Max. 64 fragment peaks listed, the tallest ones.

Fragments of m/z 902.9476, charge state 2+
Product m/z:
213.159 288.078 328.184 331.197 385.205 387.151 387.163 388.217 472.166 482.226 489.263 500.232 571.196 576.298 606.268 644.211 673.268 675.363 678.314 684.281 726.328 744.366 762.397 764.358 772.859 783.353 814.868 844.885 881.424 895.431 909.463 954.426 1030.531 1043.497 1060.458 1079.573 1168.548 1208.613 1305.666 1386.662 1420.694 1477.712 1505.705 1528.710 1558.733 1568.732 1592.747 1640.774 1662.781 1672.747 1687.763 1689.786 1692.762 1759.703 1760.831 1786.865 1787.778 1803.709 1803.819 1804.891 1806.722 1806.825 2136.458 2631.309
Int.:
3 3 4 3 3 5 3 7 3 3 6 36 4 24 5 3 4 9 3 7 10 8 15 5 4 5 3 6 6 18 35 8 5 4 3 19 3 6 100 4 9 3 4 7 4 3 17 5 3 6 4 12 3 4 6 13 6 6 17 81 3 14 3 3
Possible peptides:
#1 IVDGDPEGLFSVSTGPSK [firm]
Matched intensity: 64%; Cleavages seen: 14 of 17; Source protein: Cadherin-1 (LOC106562057, A0A1S3KU01)
Fragment assignments: 213.159: b2; 328.184: b3; 331.197: y3; 385.205: b4; 387.151: internal-VDGD; 388.217: y4; 482.226: b5-18; 489.263: y5; 500.232: b5; 576.298: y6; 675.363: y7; 726.328: b7; 762.397: y8; 783.353: b8; 909.463: y9; 1043.497: b10; 1079.573: y11; 1208.613: y12; 1305.666: y13; 1420.694: y14; 1477.712: y15; 1592.747: y16; 1640.774: b17-18; 1804.891: prec

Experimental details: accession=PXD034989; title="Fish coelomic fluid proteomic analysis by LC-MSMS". Proteins were subjected to digestion with trypsin. The mass spectrometer used for acquisition was timsTOF Pro.